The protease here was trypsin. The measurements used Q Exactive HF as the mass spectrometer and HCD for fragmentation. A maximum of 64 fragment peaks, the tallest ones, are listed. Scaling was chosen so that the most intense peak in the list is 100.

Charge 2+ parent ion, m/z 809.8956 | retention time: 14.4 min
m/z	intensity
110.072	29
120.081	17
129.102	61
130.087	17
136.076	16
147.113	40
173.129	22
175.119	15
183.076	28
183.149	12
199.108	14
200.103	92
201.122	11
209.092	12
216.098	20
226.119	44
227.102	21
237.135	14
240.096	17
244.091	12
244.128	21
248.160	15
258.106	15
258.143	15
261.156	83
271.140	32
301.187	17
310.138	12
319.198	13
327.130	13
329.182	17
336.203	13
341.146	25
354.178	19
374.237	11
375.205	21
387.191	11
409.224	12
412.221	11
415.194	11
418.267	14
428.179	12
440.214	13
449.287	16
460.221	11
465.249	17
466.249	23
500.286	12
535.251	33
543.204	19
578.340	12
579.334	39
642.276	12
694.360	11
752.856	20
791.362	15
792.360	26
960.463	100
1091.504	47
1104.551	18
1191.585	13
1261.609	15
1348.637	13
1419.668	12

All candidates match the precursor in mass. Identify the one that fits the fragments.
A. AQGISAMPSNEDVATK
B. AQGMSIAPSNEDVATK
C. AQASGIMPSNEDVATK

Select C (AQASGIMPSNEDVATK).

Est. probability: 90%
Fragment ions: y1-H2O = 129.102, y1-NH3 = 130.087, y1 = 147.113, b2-NH3 = 183.076, b2 = 200.103, internal ASG = 216.098, y2 = 248.160, internal SGI = 258.143, b3 = 271.140, y3-H2O = 301.187, y3 = 319.198, internal ASGI = 329.182, b4-NH3 = 341.146, internal DVAT = 387.191, b5 = 415.194, y4 = 418.267, internal PSNE = 428.179, internal PSNED = 543.204, internal PSNEDV = 642.276, y9 = 960.463, y10 = 1091.504, y12 = 1261.609, y13 = 1348.637, y14 = 1419.668